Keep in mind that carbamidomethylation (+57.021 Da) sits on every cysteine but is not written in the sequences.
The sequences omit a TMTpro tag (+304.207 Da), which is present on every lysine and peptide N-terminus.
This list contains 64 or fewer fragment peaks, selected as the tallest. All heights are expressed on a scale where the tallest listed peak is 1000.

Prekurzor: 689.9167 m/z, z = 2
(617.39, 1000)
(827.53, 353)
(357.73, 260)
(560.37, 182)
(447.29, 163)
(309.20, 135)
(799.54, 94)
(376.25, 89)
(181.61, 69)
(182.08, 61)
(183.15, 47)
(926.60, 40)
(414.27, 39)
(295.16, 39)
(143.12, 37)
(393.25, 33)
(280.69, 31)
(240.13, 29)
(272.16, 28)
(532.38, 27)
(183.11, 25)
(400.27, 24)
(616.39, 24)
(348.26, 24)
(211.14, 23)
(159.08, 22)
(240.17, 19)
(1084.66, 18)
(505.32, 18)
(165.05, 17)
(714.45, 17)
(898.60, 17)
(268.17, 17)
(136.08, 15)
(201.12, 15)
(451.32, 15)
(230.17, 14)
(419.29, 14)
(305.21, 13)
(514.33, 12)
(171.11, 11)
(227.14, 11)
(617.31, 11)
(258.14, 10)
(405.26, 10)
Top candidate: AALGPLVTGLY
Probability correct: 99%
Modifications: only the fixed ones
Precursor mass error: -0.3 ppm
Backbone bonds with an ion: 9 of 10
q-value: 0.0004
Neutral mass: 1377.819 Da
Order not shown by the fragments: T8-G9
Fragment assignments:
y1 +Y	182.08
y2 +L	295.16
b1 +A	376.25
b2 +A	447.29
b3 +L	560.37
b4 +G	617.39
b5 +P	714.45
b6 +L	827.53
b7 +V	926.60
b9 +TG	1084.66
a1	348.26
a2	419.29
a3	532.38
a6	799.54
a7	898.60
internal LG-CO	143.12
internal TG	159.08
internal LG	171.11
internal VT-H2O	183.11
internal PL-CO	183.15
internal VT	201.12
internal PL	211.14
internal VTG-H2O	240.13
internal VTG	258.14
internal LGP	268.17
internal TGL	272.16
imm Y	136.08
intact tag	305.21

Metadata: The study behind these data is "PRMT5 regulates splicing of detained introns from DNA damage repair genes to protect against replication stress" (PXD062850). The specimen is from Homo sapiens. The study asks why Merkel cell carcinoma cells are sensitive to PRMT5 inhibition. Cells were treated with a PRMT5 inhibitor for 4, 8 or 12 days and profiled by multiplexed TMT proteomics, alongside CRISPR screening and transcriptome analysis of detained intron splicing. Proteins were cut into peptides with trypsin. Instrument = Orbitrap Eclipse; fragmentation = HCD.